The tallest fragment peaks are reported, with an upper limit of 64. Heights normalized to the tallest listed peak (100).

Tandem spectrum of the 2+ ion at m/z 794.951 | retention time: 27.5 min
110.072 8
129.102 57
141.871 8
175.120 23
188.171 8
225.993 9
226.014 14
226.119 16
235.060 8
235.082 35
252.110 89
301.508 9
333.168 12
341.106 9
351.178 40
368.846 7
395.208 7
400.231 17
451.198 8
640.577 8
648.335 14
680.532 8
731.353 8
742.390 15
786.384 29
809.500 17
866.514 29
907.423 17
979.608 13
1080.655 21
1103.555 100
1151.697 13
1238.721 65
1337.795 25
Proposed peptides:
#1 NHVSATLGPIAKPQR (confidence 99%)
Modified residues: none; Chemical formula: C69H117N23O20; Backbone bonds with an ion: 9 of 14; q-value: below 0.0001; Stretches of unproven order: N1-H2, P9-K12, P13-Q14
Identified fragments:
| m/z | ion |
|---|---|
| 252.11 | b2 |
| 1238.72 | y12 |
| 351.18 | b3 |
| 235.08 | b2-NH3 |
| 866.51 | y8 |
| 1337.80 | y13 |
| 175.12 | y1 |
| 1080.66 | y10 |
| 400.23 | y3 |
| 809.50 | y7 |
| 226.12 | internal PQ |
| 979.61 | y9 |
| 1151.70 | y11 |
| 333.17 | b3-H2O |
| 110.07 | H immonium |
| 395.21 | internal HVSA |

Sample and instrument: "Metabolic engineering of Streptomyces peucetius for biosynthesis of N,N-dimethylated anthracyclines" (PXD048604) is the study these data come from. In terms of species, the sample is from Streptomyces peucetius subsp. caesius. Proteolysis: trypsin. Tandem mass spectra were obtained on Q Exactive HF by means of HCD fragmentation.